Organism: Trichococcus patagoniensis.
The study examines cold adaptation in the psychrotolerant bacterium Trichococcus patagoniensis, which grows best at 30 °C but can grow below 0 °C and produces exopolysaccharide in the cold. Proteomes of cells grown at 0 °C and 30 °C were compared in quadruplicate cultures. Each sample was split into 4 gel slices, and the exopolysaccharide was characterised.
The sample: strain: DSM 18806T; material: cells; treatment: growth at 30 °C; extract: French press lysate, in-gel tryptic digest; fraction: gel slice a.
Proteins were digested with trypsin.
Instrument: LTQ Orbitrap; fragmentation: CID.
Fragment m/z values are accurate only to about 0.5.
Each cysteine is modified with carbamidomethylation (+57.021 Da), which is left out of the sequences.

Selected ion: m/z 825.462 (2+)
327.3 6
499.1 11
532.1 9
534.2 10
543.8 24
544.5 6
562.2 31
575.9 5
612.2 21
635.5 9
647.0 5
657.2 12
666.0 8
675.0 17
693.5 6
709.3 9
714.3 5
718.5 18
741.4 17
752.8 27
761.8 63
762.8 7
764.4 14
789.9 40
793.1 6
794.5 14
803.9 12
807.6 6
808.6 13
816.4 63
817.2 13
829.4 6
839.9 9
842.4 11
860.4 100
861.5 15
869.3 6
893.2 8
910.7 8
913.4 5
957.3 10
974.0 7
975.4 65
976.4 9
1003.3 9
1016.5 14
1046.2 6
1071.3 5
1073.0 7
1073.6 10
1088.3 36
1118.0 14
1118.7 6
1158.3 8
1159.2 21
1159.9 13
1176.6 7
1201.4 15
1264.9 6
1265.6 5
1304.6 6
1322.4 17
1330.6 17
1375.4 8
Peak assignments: 860.4 y8, 975.4 y9, 816.4 parent-H2O 2+, 1088.3 y10, 562.2 b5, 718.5 y13 2+, 675.0 b6, 1322.4 y12, 861.5 y8 isotope, 657.2 b6-H2O, 957.3 y9-H2O, 534.2 a5, 1003.3 b10, 976.4 y9 isotope, 532.1 y4, 1375.4 b13, 829.4 b8-H2O, 1304.6 y12-H2O, 1071.3 y10-NH3
Plausible peptides:
1) TLLYAIN[+0.9840]GGVDEKKK | 98%
Mods: deamidation on N7 | Molecular formula: C74H124N18O24 | Monoisotopic mass: 1648.9036 Da | Matched intensity: 45% | Cleavages seen: 8 of 14 | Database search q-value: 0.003 | Protein: Formate acetyltransferase (C8U37_10827, A0A2T5IKY9) | Protein positions: 429-443 | Neutral mass: 1648.909 Da | Residues whose order the peaks leave open: T1-L2, Y4-A5, G8-V10, E12-K13